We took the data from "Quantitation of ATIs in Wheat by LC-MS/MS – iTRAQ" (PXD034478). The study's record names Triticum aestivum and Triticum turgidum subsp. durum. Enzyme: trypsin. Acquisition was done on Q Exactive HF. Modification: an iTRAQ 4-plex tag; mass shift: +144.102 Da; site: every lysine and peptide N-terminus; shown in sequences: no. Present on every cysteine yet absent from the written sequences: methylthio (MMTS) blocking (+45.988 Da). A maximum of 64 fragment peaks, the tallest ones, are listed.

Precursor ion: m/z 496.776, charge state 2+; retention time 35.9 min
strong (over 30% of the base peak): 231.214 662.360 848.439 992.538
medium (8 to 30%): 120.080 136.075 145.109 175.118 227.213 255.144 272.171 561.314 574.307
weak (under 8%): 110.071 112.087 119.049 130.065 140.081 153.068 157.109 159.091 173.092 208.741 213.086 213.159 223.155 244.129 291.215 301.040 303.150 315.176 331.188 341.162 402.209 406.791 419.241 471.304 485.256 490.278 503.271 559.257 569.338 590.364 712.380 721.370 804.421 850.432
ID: WTAAFPR
Match confidence: 0.99
Calculated mass: 991.5361 Da
Intensity explained: 47%
Observed mass: 991.537 Da
Stretches of unproven order: none
Peak annotations:
112.087 immonium R-NH3
120.080 immonium F
145.109 intact tag
157.109 y1-H2O+
159.091 immonium W
175.118 y1+
244.129 int(TAA)
255.144 y2-NH3+
272.171 y2+
331.188 b1+
402.209 y3-NH3+
419.241 y3+
485.256 b3-H2O+
490.278 y4+
503.271 b3+
561.314 y5+
574.307 b4+
662.360 y6+
721.370 b5+
992.538 precursor+